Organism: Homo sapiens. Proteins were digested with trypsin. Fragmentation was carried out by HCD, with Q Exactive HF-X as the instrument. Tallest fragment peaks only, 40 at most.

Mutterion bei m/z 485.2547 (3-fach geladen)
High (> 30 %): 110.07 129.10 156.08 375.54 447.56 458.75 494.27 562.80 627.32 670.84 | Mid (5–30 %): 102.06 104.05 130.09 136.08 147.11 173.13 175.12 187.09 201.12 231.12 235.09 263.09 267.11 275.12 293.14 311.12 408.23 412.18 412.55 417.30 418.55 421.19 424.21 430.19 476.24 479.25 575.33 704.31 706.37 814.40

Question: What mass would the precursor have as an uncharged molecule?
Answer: Evaluating 3 × (m/z − 1.00728) gives 1452.742 Da.

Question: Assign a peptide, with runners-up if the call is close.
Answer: LSEHATAPTRGSAR (0.99)

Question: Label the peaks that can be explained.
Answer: 102.06: E immonium | 110.07: H immonium | 173.13: a(2) | 175.12: y(1) | 201.12: b(2) | 267.11: EH internal | 375.54: y(11)+++ | 408.23: y(8)++ | 418.55: y(12)+++ | 447.56: y(13)+++ | 458.75: y(9)++ | 479.25: prec-H2O+++ | 494.27: y(10)++ | 562.80: y(11)++ | 627.32: y(12)++ | 670.84: y(13)++